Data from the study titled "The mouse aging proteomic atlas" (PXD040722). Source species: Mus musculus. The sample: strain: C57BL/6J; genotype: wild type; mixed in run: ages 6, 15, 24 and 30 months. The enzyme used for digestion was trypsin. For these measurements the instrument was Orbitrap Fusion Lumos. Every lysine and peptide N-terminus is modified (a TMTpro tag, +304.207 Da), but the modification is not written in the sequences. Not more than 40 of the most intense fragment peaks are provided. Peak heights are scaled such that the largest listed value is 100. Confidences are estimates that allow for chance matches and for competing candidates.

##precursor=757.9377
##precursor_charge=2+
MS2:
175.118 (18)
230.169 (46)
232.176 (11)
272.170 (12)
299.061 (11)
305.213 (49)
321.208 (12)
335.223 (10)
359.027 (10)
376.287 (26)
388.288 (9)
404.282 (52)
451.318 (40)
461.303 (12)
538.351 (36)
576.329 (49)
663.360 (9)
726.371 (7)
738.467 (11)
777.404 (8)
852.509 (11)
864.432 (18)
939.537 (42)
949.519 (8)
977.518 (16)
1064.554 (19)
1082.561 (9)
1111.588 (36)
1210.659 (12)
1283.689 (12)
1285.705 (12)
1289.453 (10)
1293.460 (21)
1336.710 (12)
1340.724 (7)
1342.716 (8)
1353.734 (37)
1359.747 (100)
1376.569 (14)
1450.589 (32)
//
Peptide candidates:
1) VGDSGGSISK (0.99)
Modifications: only the fixed ones
Elemental formula: C52[13C]14H113N13[15N]4O22
Matched intensity: 51%
Cleavages seen: 8 of 9
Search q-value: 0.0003
Neutral mass: 1513.861 Da
Order not shown by the fragments: none
Assignments: 305.213: intact tag, 376.287: a1, 404.282: b1, 451.318: y1, 461.303: b2, 538.351: y2, 576.329: b3, 663.360: b4, 738.467: y4, 777.404: b6, 852.509: y6, 864.432: b7, 939.537: y7, 949.519: a8, 977.518: b8, 1064.554: b9, 1111.588: y9